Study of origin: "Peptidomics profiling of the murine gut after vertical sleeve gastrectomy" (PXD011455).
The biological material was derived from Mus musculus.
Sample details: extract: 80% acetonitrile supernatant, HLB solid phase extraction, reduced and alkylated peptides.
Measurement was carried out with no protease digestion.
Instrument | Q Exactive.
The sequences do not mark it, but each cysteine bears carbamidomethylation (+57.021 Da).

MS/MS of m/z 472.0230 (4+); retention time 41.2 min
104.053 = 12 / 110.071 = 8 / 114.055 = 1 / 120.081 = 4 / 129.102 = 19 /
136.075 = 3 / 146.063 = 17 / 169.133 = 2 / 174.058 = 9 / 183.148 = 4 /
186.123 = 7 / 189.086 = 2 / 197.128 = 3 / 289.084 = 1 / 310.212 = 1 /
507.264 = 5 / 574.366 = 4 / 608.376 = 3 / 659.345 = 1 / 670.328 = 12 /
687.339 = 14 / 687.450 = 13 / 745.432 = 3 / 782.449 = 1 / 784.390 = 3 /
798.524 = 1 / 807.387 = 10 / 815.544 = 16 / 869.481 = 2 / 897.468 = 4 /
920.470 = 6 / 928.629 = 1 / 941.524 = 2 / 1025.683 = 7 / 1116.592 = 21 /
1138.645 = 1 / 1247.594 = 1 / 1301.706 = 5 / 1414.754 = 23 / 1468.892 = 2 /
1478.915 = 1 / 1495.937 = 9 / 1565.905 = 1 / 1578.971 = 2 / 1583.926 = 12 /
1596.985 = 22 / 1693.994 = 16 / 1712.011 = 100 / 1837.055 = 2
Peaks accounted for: Imm-M at 104.053, y1-H2O at 129.102, a1 at 146.063, b1 at 174.058, TS internal at 189.086, b2 at 289.084, y8^3 at 310.212, y5 at 574.366, y6 at 687.450, y7-NH3 at 798.524, y7 at 815.544, y8 at 928.629, y9 at 1025.683, y13-NH3 at 1478.915, y13 at 1495.937, y14-H2O at 1578.971, y14 at 1596.985, y15-H2O at 1693.994, y15 at 1712.011
Call: [Acetyl]-MDTSRVQPIKLARVTK
Confidence: almost certain, 99%
Could also be: n/a
Mods: acetylation on the N-terminus | Error: +0.7 ppm | Intensity explained: 60% | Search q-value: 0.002 | Protein's organism: Mus musculus | Observed mass: 1884.063 Da | Residues whose order the peaks leave open: S4-Q7, A12-K16